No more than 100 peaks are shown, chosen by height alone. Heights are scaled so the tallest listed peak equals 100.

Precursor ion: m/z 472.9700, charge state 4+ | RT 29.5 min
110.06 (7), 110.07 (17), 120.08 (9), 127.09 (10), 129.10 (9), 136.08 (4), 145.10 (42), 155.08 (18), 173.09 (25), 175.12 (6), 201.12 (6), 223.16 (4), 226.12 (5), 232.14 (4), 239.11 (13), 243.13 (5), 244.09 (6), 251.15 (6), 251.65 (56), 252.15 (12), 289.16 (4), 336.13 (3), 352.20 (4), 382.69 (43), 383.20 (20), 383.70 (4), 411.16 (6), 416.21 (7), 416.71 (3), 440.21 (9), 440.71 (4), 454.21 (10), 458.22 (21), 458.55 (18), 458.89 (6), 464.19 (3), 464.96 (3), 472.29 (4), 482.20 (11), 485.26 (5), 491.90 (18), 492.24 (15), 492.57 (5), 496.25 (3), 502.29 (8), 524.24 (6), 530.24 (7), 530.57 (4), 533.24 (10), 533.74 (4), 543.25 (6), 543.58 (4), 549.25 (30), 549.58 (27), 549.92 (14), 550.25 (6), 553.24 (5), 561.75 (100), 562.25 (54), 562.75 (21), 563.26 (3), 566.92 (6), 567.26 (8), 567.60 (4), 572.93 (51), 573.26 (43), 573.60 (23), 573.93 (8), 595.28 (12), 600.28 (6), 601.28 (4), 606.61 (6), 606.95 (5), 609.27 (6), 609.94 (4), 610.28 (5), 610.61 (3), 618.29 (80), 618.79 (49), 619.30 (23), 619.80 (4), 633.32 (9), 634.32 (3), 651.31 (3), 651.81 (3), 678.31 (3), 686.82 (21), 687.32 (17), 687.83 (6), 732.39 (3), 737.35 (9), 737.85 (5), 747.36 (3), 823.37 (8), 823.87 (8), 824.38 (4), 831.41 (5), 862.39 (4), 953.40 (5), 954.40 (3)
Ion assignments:
382.69 → y(6)(2+)
440.21 → y(7)(2+) +D
533.24 → y(9)(2+) +GE
561.75 → y(10)(2+) +G
618.29 → y(11)(2+) +L
686.82 → y(12)(2+) +H
458.22 → y(12)(3+)
737.35 → y(13)(2+) +T
491.90 → y(13)(3+)
530.24 → y(14)(3+) +D
823.37 → y(15)(2+) +G
549.25 → y(15)(3+)
572.93 → y(16)(3+) +A
606.61 → y(17)(3+) +T
173.09 → b(2) +AT
747.36 → y(6)-NH3
862.39 → y(7)-NH3
524.24 → y(9)-H2O(2+)
553.24 → y(10)-NH3(2+)
678.31 → y(12)-NH3(2+)
155.08 → b(2)-H2O
226.12 → b(3)-H2O
145.10 → a(2)
223.16 → internal-HL-CO
239.11 → internal-TH
251.15 → internal-HL
110.07 → imm(H)
120.08 → imm(F)
383.20 → y(6)(2+) 13C
383.70 → y(6)(2+) 13C2
440.71 → y(7)(2+) 13C
458.55 → y(12)(3+) 13C
458.89 → y(12)(3+) 13C2
492.24 → y(13)(3+) 13C
492.57 → y(13)(3+) 13C2
533.74 → y(9)(2+) 13C
549.58 → y(15)(3+) 13C
549.92 → y(15)(3+) 13C2
550.25 → y(15)(3+) 13C3
562.25 → y(10)(2+) 13C
562.75 → y(10)(2+) 13C2
563.26 → y(10)(2+) 13C3
573.26 → y(16)(3+) 13C
573.60 → y(16)(3+) 13C2
573.93 → y(16)(3+) 13C3
606.95 → y(17)(3+) 13C
618.79 → y(11)(2+) 13C
619.30 → y(11)(2+) 13C2
619.80 → y(11)(2+) 13C3
687.32 → y(12)(2+) 13C
687.83 → y(12)(2+) 13C2
737.85 → y(13)(2+) 13C
823.87 → y(15)(2+) 13C
824.38 → y(15)(2+) 13C2
Best candidate: ATAGDTHLGGEDFDN[Deamidated]RLV
ID confidence: fairly high
PTMs: deamidation on N15; Chemical formula: C79H121N23O31; Theoretical neutral mass: 1887.8599 Da; Precursor error: -4.8 ppm; Matched intensity: 76%; Bonds covered: 11 of 17; Measured neutral mass: 1887.851 Da

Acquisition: Organism of origin: Homo sapiens. The data were collected using HCD fragmentation.